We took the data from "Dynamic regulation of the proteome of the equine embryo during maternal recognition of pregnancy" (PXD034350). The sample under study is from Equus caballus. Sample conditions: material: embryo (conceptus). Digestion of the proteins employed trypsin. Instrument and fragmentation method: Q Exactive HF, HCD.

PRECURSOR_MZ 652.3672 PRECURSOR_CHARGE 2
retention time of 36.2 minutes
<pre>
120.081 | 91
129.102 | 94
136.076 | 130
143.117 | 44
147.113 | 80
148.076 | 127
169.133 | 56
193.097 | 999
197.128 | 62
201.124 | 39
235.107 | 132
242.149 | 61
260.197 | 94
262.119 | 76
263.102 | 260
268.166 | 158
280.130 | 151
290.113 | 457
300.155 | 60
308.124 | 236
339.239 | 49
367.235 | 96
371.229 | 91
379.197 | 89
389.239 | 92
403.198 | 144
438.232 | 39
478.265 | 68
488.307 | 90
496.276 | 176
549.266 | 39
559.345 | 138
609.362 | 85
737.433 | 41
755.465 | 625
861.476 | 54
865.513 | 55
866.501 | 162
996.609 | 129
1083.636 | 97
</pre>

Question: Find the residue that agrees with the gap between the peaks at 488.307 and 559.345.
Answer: The gap amounts to 71.038; the matching residue is alanine (A) at residue mass 71.037.

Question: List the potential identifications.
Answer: [Carbamidomethyl]-YSLQPVAVELK
Probability correct: 0.85
Other contenders: nothing close

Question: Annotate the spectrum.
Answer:
y1	147.113
y2	260.197
y3	389.239
y4	488.307
y5	559.345
y7	755.465
y9	996.609
y10	1083.636
b2	308.124
b4	549.266
y1-H2O	129.102
y3-H2O	371.229
y8-H2O	865.513
y8-NH3	866.501
b2-H2O	290.113
b3-H2O	403.198
a1	193.097
a2	280.130
internal-PV-CO	169.133
internal-PV	197.128
internal-SL	201.124
internal-LQ	242.149
internal-PVA	268.166
internal-AVE	300.155
internal-PVAV	367.235
internal-PVAVE	496.276
internal-PVAVEL	609.362
imm(Y)	136.076

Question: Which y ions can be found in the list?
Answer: y1, y2, y3, y4, y5, y7, y9 and y10.

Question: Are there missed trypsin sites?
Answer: Zero.

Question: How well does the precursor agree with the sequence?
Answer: By calculation the m/z is 652.3665, which means an error of +1.1 ppm.